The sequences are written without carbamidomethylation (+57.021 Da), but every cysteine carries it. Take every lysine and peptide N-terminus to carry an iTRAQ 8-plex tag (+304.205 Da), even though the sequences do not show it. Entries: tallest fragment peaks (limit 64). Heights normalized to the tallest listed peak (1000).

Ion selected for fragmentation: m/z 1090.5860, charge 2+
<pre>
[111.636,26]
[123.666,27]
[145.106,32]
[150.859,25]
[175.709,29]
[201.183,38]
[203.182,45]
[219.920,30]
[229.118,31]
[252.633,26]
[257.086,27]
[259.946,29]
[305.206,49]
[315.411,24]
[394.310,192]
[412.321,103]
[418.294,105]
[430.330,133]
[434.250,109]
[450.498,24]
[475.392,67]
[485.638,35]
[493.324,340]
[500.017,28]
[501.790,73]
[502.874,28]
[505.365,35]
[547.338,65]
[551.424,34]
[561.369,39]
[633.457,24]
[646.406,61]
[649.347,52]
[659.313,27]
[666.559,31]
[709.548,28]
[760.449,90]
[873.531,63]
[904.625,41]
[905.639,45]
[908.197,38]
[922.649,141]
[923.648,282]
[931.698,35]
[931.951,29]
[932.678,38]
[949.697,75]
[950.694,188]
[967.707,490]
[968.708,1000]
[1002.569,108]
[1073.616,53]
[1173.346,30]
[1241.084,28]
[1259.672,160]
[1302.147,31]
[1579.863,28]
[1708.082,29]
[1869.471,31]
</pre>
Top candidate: ELVNLEAADILQSTVFN (90%)
Chemical formula: C90[13C]7H158N23[15N]O32; Calculated mass: 2179.1679 Da; From protein: Rubisco expression protein (cbbX, A0A6B9XT36); Position in protein: 273-289; Observed mass: 2179.157 Da
Ion assignments: b1 (434.250), b2 (547.338), b3 (646.406), b4 (760.449), b5 (873.531), b6 (1002.569), b7 (1073.616), b9 (1259.672)

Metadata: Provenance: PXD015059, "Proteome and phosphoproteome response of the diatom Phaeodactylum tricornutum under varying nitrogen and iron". This sample is of Phaeodactylum tricornutum origin. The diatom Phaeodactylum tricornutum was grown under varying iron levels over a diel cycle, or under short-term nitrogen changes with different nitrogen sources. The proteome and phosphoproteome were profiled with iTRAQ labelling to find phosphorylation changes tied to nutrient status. Sample conditions: material: cells. Digestion enzyme: trypsin. Which instrument? LTQ Orbitrap Velos.